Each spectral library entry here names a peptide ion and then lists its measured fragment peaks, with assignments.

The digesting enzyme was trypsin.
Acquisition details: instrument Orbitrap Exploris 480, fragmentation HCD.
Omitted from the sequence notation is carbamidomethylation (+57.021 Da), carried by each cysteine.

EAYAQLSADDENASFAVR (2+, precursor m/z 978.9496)
101.0709 <8.7> "immonium Q"
108.8306 <5.0>
136.0758 <40.6> "immonium Y"
142.3976 <4.4>
155.0817 <3.5>
173.0919 <4.7> "a2+"
175.1190 <17.3> "y1+"
183.0764 <4.5> "b2-H2O+"
200.1030 <14.1> "internal AQ"
201.0871 <17.7> "b2+"
207.1129 <3.9> "internal AY-CO"
214.1549 <5.6> "internal QL-CO"
235.1076 <10.6> "internal AY"
242.1497 <7.1> "internal QL"
272.1721 <3.6>
274.1870 <6.3> "y2+"
313.1872 <3.7> "internal AQL"
318.1451 <5.6>
329.1456 <3.1>
345.2245 <9.8> "y3+"
346.1397 <21.8> "b3-H2O+"
363.1662 <14.9> "internal YAQ"
364.1493 <23.5> "b3+"
389.1814 <4.0>
407.1921 <3.7> "a4+"
417.1768 <14.4> "b4-H2O+"
425.2030 <3.7>
434.2035 <5.7> "internal AYAQ"
435.1866 <12.3> "b4+"
452.2141 <5.3>
461.2492 <4.7>
492.2936 <6.4> "y4+"
526.2706 <3.1>
545.2349 <8.0> "b5-H2O+"
563.2447 <12.1> "b5+"
579.3255 <10.3> "y5+"
609.3226 <4.8>
631.3093 <4.3>
648.3378 <3.1> "a6+"
650.3620 <7.9> "y6+"
658.3201 <7.2> "b6-H2O+"
659.3131 <3.5>
661.3107 <3.1>
676.3304 <10.4> "b6+"
705.3041 <3.1>
752.8549 <4.0> "y14-H2O++"
753.3571 <4.8> "y14-H2O++ 13C"
764.4064 <11.0> "y7+"
821.8869 <5.1>
833.3696 <3.0>
893.4479 <12.0> "y8+"
947.0156 <12.1>
961.4587 <4.8>
1008.4747 <15.9> "y9+"
1015.4661 <4.6>
1123.5023 <32.1> "y10+"
1194.5391 <39.0> "y11+"
1263.5640 <5.8> "y12-H2O+"
1281.5714 <100.0> "y12+"
1376.6450 <3.4> "y13-H2O+"
1394.6560 <43.4> "y13+"
1505.6930 <7.6> "y14-NH3+"
1522.7161 <12.1> "y14+"
1593.7513 <6.0> "y15+"
Certainty: 0.99